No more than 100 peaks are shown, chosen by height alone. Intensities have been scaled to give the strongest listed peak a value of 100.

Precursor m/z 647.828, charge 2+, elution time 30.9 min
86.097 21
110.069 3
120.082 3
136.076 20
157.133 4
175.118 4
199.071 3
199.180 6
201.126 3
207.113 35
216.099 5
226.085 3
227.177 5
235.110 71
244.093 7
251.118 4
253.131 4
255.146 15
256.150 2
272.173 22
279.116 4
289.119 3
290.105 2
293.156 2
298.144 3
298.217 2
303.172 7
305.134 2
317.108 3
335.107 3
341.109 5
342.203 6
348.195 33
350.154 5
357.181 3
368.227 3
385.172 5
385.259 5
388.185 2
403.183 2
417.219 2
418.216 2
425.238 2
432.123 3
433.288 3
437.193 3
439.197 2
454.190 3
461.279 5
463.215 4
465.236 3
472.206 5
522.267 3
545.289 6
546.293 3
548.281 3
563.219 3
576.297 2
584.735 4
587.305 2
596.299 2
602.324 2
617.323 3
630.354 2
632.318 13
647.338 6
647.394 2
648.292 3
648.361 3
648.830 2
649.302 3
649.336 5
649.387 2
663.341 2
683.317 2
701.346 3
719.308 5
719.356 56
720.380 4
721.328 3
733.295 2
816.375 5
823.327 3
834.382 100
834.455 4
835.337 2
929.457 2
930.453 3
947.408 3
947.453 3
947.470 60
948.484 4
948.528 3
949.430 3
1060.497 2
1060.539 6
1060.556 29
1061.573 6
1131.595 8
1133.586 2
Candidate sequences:
1. YALLDSSC[Carbamidomethyl]IPR | 0.99
Theoretical neutral mass: 1293.6387 Da
Explained intensity: 68%
Backbone bonds with an ion: 10 of 10
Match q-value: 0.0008
Source protein: phosphoglycerate mutase (2,3-diphosphoglycerate-dependent) (PGAM2, A0A095CA51)
What each peak is: 86.097 Imm-L/I, 136.076 Imm-Y, 175.118 y1+, 207.113 a2+, 227.177 int. LL, 235.110 b2+, 255.146 y2-NH3+, 256.150 y2-NH3+ 13C, 272.173 y2+, 298.217 int. ALL, 335.107 int. SSC[Carbamidomethyl], 342.203 int. LLD, 348.195 b3+, 368.227 y3-NH3+, 385.259 y3+, 403.183 int. LDSS, 461.279 b4+, 465.236 y8-H2O++, 522.267 y9-NH3++, 545.289 y4+, 546.293 y4+ 13C, 576.297 b5+, 632.318 y5+, 663.341 b6+, 701.346 y6-H2O+, 719.356 y6+, 816.375 y7-H2O+, 834.382 y7+, 929.457 y8-H2O+, 930.453 y8-NH3+, 947.470 y8+, 1060.539 y9+, 1131.595 y10+

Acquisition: Source organism: Schistosoma haematobium. First in-depth proteomic characterisation of Schistosoma haematobium extracts that interact with the host: adult excretory/secretory products, adult tegument, egg excretory/secretory products and soluble egg antigens. Adult ES, tegument and egg ES were fractionated by OFFGEL electrophoresis into 24 fractions per replicate, while soluble egg antigen samples were digested in solution; numbers of replicates differ between extracts. Sample conditions: run type: fraction series; strain: Egyptian strain; extract: OFFGEL fraction, trypsin digest; fraction: 8. The proteins had been digested by trypsin. Which instrument? TripleTOF 5600.